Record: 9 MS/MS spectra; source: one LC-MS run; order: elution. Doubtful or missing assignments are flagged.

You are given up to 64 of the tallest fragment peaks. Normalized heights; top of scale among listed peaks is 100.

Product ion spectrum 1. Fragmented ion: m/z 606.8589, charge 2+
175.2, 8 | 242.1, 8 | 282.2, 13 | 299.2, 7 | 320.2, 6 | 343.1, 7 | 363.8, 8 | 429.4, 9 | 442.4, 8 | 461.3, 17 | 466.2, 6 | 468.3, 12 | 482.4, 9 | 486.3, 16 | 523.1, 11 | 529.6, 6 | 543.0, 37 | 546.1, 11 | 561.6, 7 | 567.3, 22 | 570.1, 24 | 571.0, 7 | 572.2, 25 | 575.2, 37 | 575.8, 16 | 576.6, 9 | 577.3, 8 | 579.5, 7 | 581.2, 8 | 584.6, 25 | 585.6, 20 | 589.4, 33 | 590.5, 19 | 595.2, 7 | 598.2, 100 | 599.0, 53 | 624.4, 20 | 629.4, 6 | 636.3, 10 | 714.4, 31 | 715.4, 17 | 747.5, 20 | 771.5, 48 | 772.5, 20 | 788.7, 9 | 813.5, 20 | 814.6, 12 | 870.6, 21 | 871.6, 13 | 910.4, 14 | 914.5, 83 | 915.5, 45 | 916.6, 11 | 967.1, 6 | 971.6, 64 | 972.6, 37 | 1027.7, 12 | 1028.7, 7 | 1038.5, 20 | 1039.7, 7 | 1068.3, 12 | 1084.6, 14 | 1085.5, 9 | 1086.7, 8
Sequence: no peptide assigned

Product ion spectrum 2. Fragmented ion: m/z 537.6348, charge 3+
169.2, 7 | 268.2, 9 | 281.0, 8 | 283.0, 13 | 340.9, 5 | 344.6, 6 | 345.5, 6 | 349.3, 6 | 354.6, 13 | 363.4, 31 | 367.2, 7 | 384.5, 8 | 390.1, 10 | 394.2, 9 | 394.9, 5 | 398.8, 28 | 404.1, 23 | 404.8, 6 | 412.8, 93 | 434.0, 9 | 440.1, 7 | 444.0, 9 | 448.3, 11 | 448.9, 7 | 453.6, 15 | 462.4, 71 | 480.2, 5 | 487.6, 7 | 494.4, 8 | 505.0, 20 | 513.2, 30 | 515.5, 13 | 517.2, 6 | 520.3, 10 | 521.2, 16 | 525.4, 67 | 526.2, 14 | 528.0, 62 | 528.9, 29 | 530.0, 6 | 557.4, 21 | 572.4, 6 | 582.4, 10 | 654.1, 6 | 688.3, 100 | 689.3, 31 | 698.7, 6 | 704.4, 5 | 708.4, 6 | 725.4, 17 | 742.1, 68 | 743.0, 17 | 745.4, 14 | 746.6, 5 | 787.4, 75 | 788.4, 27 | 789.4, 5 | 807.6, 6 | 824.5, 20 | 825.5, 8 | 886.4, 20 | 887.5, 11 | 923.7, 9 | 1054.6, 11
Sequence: KSGK(cam)VPAVVYGYGTK, probability 0.65
Annotated peaks:
- y6, 688.3
- b8++, 412.8
- y7, 787.4
- b9++, 462.4
- y14++, 742.1
- y5, 525.4
- y10++, 528.0
- b7++, 363.4
- y6 isotope, 689.3
- y7 isotope, 788.4
- b5, 557.4
- b8, 824.5
- y8, 886.4
- b7, 725.4
- y5 isotope, 526.2
- y8 isotope, 887.5
- y10, 1054.6
- y8++, 444.0
- y7++, 394.2
- b9, 923.7
- b8 isotope, 825.5
- y6++, 344.6
- b8-NH3, 807.6
- b11++, 572.4
- b7-NH3, 708.4
- y13++, 698.7
- b12++, 654.1

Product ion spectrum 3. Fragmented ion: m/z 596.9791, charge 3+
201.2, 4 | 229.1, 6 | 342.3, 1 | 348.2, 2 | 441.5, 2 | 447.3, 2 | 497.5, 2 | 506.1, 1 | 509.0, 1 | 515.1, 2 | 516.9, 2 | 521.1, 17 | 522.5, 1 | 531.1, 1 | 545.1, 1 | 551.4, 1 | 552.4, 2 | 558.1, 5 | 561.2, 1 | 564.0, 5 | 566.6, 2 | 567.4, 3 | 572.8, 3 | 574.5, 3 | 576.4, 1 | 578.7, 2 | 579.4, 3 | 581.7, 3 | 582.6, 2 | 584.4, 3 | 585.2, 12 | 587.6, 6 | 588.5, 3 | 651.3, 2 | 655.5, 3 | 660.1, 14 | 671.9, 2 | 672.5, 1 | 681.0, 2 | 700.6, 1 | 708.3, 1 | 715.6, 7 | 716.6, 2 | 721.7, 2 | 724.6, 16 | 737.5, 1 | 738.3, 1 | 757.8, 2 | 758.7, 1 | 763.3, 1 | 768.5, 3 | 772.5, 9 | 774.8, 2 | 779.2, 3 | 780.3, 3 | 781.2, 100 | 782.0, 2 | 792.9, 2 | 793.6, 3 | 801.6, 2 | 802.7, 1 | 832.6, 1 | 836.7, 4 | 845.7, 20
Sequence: not identified

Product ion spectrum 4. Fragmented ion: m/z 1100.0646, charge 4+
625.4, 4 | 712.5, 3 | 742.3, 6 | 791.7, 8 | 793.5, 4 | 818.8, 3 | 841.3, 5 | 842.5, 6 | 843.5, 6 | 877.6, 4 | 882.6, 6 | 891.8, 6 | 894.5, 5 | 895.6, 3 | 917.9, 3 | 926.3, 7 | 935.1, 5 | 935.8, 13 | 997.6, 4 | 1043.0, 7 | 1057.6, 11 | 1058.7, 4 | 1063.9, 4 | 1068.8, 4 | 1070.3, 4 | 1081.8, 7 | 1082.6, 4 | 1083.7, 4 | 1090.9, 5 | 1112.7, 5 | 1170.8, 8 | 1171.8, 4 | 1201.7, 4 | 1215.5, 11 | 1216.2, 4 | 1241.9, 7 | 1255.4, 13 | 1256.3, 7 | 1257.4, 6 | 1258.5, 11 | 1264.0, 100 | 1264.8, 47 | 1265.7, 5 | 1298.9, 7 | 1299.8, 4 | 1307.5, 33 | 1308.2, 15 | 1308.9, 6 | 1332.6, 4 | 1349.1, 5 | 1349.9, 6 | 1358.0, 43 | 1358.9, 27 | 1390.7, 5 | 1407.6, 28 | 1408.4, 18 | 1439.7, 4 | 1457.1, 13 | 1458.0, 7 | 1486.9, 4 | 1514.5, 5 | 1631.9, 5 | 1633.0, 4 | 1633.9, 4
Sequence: LLGVEIKEDDEKLVVTSPGYQSFN(deam)TPHQVLYTGNSGTTTR isolated at M+2, probability 0.40; or LLGVEIKEDDEKLVVTSPGYQ(deam)SFNTPHQVLYTGNSGTTTR isolated at M+2, probability 0.25; or LLGVEIKEDDEKLVVTSPGYQSFNTPHQVLYTGNSGTTTR isolated at M+3, probability 0.10; or LLGVEIKEDDEKLVVTSPGYQSFNTPHQ(deam)VLYTGNSGTTTR isolated at M+2, probability 0.10
Organism: Staphylococcus aureus
Annotated peaks, assuming the first:
- y23++, 1264.0
- y25++, 1358.0
- y26++, 1407.6
- y23-H2O++, 1255.4
- y27++, 1457.1
- y10, 1057.6
- b14++, 791.7
- y11, 1170.8
- b11, 1241.9
- y15, 1631.9
- y9, 894.5
- b10, 1112.7
- y8, 793.5
- y15 isotope, 1633.0
- y11 isotope, 1171.8
- y10 isotope, 1058.7
- b6, 625.4
- b9, 997.6
- y9-NH3, 877.6
- y9 isotope, 895.6

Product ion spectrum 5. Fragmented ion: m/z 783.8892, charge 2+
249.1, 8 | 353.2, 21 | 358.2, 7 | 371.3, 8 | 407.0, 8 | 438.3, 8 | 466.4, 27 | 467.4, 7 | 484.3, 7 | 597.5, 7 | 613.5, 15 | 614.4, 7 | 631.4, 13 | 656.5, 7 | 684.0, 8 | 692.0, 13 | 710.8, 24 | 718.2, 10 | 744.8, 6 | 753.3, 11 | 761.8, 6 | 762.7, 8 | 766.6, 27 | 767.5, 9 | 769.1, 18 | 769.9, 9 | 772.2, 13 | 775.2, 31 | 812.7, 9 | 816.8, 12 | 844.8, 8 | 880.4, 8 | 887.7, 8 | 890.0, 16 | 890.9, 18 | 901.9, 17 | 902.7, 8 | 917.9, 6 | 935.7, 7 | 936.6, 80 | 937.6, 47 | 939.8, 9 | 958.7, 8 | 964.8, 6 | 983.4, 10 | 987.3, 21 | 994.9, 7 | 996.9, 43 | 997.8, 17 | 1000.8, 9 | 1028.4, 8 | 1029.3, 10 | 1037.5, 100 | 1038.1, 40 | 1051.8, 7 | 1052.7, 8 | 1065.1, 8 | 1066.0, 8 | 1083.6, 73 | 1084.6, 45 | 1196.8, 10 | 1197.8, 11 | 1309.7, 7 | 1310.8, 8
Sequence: EQLIFPEID(cam)YDK, probability 0.40; or EQLIFPEIDYD(cam)K, probability 0.25; or EQLIFPEIDYDK(cam), probability 0.05
Annotated peaks, assuming the first:
- y7, 936.6
- y8, 1083.6
- y7 isotope, 937.6
- y8 isotope, 1084.6
- prec-H2O++, 775.2
- b4-H2O, 466.4
- b3-H2O, 353.2
- b5-H2O, 613.5
- b5, 631.4
- y9, 1196.8
- b3, 371.3
- y4, 597.5
- b4, 484.3
- y10, 1309.7

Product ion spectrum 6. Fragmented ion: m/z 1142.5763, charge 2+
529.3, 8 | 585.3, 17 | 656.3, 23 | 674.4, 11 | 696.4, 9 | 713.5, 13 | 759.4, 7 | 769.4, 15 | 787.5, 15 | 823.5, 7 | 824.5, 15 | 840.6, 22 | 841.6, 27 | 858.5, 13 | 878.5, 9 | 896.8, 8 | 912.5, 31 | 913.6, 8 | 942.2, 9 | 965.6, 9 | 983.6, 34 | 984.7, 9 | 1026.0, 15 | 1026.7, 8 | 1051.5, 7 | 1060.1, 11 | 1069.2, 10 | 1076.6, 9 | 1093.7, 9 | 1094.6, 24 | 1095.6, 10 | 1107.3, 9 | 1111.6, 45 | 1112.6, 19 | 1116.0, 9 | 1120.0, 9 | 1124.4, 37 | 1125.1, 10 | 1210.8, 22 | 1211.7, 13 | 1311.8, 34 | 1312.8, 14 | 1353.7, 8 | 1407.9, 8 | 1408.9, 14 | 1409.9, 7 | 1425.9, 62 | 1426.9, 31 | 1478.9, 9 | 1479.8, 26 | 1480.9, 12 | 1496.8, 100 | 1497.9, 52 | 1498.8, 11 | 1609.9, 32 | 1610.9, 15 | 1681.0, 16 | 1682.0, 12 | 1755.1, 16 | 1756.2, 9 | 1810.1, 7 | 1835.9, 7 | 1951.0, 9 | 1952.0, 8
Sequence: MTGLAEAIANTVQAAQQHDSVK isolated at M+1, probability 0.99
Elemental formula: C95H159N29O34S; Theoretical neutral mass: 2282.1325 Da; Organism: Staphylococcus aureus
Annotated peaks:
- y14, 1496.8
- y13, 1425.9
- y14 isotope, 1497.9
- y10, 1111.6
- y9, 983.6
- y12, 1311.8
- y15, 1609.9
- y8, 912.5
- y13 isotope, 1426.9
- y7, 841.6
- y14-NH3, 1479.8
- y10-NH3, 1094.6
- b7-H2O or y12++, 656.3
- y11, 1210.8
- y10 isotope, 1112.6
- y5 or b6-H2O, 585.3
- y16, 1681.0
- y7-NH3, 824.5
- b8, 787.5
- b8-H2O, 769.4
- y15 isotope, 1610.9
- y12 isotope, 1312.8
- y13-NH3, 1408.9
- y11 isotope, 1211.7
- b9, 858.5
- y6, 713.5
- y16 isotope, 1682.0
- y14-NH3 isotope, 1480.9
- b7, 674.4
- b21++, 1069.2
- y10-NH3 isotope, 1095.6
- y9 isotope, 984.7
- y6-NH3, 696.4
- y14-H2O, 1478.9
- y9-H2O, 965.6
- b19, 1951.0
- y21++, 1076.6
- y10-H2O, 1093.7
- b19 isotope, 1952.0
- y13-H2O, 1407.9
- b14-H2O, 1353.7
- y8 isotope, 913.6
- b18, 1835.9
- y7-H2O, 823.5
- a8, 759.4
- y17, 1810.1
- y13-NH3 isotope, 1409.9

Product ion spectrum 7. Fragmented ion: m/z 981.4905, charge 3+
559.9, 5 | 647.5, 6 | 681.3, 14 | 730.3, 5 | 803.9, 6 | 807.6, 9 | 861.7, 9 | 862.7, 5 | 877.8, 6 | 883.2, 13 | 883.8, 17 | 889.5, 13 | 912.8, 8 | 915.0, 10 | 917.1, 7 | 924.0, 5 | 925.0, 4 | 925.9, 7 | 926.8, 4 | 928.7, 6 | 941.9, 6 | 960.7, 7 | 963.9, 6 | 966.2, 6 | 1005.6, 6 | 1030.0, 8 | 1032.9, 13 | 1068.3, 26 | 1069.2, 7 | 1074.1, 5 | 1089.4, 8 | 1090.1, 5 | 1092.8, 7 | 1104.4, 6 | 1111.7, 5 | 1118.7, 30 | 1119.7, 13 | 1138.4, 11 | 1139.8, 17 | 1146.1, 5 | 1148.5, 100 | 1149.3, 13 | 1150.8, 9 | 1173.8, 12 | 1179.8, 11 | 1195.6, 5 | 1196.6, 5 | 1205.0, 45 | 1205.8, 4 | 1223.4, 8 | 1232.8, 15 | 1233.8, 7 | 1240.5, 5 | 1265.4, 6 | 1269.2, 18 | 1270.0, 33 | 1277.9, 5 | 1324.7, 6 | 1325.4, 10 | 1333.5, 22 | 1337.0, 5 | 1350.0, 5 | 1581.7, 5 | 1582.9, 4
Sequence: YLQEIC(cam)AVDQ(deam)DFVKNPDVTVEAFLK, probability 0.70; or YLQEIC(cam)AVDQDFVKN(deam)PDVTVEAFLK, probability 0.20
Organism: Staphylococcus aureus
Annotated peaks, assuming the first:
- y20++, 1148.5
- y21++, 1205.0
- y22++, 1270.0
- y10, 1118.7
- b23-H2O++ or y23++, 1333.5
- y20-H2O++, 1139.8
- y11, 1232.8
- y12++, 681.3
- y8-NH3 or y23+++, 889.5
- y10 isotope, 1119.7
- y15++, 861.7
- y7, 807.6
- y11 isotope, 1233.8
- b9, 1092.8
- b5, 647.5
- y10++, 559.9

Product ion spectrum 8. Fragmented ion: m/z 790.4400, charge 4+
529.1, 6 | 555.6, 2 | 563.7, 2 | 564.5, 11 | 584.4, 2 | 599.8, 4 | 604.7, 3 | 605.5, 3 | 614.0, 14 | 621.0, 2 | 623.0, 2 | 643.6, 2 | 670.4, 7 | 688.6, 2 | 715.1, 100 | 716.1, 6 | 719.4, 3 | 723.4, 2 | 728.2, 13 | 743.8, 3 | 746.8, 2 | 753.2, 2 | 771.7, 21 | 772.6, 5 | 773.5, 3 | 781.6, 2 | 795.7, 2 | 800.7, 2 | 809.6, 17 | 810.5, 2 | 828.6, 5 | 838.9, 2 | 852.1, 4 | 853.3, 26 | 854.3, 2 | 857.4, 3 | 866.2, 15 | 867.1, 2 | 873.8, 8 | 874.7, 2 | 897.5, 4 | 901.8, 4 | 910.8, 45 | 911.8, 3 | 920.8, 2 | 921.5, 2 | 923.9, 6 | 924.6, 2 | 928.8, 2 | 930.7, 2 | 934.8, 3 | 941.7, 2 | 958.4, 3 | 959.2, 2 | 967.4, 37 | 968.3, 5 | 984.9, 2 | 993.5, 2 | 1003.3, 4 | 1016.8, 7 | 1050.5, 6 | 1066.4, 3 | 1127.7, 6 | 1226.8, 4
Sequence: (cam)-NKGVQLMLDAVIDYLPSPLDVKPIIGHR, probability 0.45; or NK(cam)GVQLMLDAVIDYLPSPLDVKPIIGHR, probability 0.15
Annotated peaks, assuming the first:
- y13++, 715.1
- y16++, 910.8
- y17++, 967.4
- y15++, 853.3
- y14++, 771.7
- b14++, 809.6
- b15++, 866.2
- b11++, 614.0
- b13++, 728.2
- b10++, 564.5
- b10, 1127.7
- b7, 828.6
- b5, 584.4
- b8, 941.7

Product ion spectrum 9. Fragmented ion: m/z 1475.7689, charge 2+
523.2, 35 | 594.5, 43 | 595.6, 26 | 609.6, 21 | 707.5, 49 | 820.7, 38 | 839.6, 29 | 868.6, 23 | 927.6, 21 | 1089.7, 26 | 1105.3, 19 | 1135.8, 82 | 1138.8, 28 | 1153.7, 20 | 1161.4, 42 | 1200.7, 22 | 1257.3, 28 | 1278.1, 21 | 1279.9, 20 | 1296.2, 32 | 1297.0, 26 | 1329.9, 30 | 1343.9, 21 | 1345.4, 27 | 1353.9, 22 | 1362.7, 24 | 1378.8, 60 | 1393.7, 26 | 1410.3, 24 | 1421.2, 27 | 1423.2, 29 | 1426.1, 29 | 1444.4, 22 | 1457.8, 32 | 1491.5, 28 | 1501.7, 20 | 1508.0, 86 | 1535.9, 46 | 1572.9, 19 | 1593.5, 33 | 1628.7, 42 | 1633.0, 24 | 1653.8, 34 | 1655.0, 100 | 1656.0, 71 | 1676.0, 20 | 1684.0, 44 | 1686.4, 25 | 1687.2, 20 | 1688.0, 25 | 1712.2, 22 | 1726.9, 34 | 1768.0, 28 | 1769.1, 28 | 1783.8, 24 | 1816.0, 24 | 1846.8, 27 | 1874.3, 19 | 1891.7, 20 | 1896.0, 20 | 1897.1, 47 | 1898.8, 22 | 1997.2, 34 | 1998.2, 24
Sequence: ILATDVLN(deam)LTQLFENEGEEILAFSNR, probability 0.70; or ILATDVLNLTQ(deam)LFENEGEEILAFSNR, probability 0.10; or ILATDVLNLTQLFENEGEEILAFSNR isolated at M+1, probability 0.05
Organism: Staphylococcus aureus
Annotated peaks, assuming the first:
- y14, 1655.0
- y13, 1508.0
- y10, 1135.8
- y14 isotope, 1656.0
- y12, 1378.8
- y6, 707.5
- y5, 594.5
- y7, 820.7
- y4, 523.2
- y17, 1997.2
- b13-H2O, 1426.1
- y15, 1768.0
- y15 isotope, 1769.1
- y17 isotope, 1998.2
- b16, 1816.0
- y16, 1896.0
- b12-NH3, 1279.9
- b14, 1572.9

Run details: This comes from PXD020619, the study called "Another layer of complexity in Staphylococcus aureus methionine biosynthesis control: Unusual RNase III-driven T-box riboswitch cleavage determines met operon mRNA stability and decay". Source species: Staphylococcus aureus subsp. aureus str. Newman. Conditions of this sample: strain: Newman; material: cells; medium: chemically defined medium without methionine; treatment: methionine addition after methionine deprivation; dose: 10 mM methionine; time: 240 min after methionine addition; method: Orbitrap Elite, label-free. Proteolytic enzyme: trypsin. Fragmentation used: CID. Expect fragment mass errors of up to 0.5 m/z.